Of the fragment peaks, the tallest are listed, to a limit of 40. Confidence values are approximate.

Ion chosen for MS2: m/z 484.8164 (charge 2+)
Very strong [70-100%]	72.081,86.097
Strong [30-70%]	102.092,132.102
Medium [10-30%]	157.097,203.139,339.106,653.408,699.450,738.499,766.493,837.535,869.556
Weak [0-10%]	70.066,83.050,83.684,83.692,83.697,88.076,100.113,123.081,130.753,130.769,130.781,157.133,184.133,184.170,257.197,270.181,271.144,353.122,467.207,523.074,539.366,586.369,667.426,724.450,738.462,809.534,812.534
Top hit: VGLIRNLAL (0.99)
Modifications: none
Chemical formula: C44H81N13O11
Monoisotopic mass: 967.6179 Da
Protein match: Catenin beta-1 (CTNNB1, P35222)
Taxon: Homo sapiens
Order taken from the database: none
Assignments:
72.081,imm V
86.097,imm L/I
132.102,y1
157.097,b2
203.139,y2
270.181,b3
539.366,b5
586.369,y5
653.408,b6
699.450,y6
738.499,a7
766.493,b7
809.534,a8
812.534,y7
837.535,b8
869.556,y8

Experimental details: organism=Homo sapiens. Sample conditions: material: leukemic blasts; clinical group: acute myeloid leukemia; extract: MHC class I peptides. No protease was added before measurement. The mass spectrometer used for acquisition was Q Exactive HF.